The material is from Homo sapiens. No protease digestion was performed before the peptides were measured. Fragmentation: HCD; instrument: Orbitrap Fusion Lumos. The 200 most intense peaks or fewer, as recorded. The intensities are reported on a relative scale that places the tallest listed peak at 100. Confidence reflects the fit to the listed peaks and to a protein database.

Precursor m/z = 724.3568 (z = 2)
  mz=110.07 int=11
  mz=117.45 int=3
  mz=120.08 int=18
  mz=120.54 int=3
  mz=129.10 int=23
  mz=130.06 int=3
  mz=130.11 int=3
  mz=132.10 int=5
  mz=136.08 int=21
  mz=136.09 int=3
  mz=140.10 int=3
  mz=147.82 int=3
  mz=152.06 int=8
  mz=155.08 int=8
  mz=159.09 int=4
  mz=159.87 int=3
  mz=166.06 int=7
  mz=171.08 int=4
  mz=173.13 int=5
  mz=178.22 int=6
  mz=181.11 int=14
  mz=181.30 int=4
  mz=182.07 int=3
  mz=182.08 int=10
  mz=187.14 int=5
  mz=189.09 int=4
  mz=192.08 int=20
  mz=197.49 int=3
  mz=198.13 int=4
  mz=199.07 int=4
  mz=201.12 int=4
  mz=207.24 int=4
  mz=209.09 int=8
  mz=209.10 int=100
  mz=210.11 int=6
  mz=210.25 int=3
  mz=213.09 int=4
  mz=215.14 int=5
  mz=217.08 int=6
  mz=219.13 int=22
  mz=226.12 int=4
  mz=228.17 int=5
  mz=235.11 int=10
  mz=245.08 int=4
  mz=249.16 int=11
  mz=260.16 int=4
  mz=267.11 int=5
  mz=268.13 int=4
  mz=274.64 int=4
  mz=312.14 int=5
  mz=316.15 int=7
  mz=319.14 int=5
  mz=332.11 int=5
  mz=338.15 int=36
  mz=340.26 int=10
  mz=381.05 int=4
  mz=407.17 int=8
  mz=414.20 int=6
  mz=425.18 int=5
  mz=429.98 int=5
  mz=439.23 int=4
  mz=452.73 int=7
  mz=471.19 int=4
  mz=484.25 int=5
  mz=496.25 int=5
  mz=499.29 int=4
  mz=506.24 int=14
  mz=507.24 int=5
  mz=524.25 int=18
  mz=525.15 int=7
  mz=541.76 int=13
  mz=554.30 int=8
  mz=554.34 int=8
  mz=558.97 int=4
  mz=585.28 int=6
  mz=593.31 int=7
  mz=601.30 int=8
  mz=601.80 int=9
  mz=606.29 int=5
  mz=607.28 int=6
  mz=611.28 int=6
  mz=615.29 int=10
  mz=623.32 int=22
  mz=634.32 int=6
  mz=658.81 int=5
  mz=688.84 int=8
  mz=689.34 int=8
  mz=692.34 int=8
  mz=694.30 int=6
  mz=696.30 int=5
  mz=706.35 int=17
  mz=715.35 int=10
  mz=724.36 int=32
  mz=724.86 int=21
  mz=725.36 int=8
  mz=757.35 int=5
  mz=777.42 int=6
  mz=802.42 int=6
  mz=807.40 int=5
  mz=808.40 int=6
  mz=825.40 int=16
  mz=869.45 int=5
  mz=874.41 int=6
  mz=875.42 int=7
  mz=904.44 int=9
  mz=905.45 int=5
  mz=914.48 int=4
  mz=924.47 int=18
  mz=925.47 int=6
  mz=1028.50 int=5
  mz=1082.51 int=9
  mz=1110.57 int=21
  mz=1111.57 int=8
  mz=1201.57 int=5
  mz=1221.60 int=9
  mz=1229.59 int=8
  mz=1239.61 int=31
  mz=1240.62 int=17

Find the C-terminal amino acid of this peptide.
The residue is leucine or isoleucine (L/I).

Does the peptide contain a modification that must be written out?
No.

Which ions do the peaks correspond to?
- 132.10: y1
- 219.13: y2
- 825.40: y7
- 924.47: y8
- 1110.57: y10
- 1239.61: y11
- 688.84: y12 2+
- 209.10: b2
- 338.15: b3
- 425.18: b4
- 524.25: b5
- 623.32: b6
- 484.25: b9 2+
- 1082.51: b10
- 541.76: b10 2+
- 1229.59: b11
- 615.29: b11 2+
- 658.81: b12 2+
- 201.12: y2-H2O
- 807.40: y7-H2O
- 1221.60: y11-H2O
- 407.17: b4-H2O
- 506.24: b5-H2O
- 606.29: b11-H2O 2+
- 181.11: a2
- 496.25: a5
- 715.35: prec-H2O 2+
- 724.36: prec 2+
- 189.09: internal ES-CO
- 199.07: internal ES-H2O
- 217.08: internal ES
- 228.17: internal VK
- 235.11: internal FS
- 245.08: internal ED
- 267.11: internal HE
- 316.15: internal ESV
- 332.11: internal SED
- 110.07: Imm-H
- 120.08: Imm-F
- 210.11: b2 isotope
- 507.24: b5-H2O isotope
- 689.34: y12 2+ isotope
- 724.86: prec 2+ isotope
- 725.36: prec 2+ 2nd isotope
- 925.47: y8 isotope
- 1111.57: y10 isotope
- 1240.62: y11 isotope

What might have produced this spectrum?
1. AHESVVKSEDFSL, probability 99%

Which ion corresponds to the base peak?
Identity of m/z 209.10: b2 - the first 2 residues (AH), charge 1+.

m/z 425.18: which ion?
At m/z 425.18 the ion is b4, which denotes the first 4 residues (AHES), charge 1+.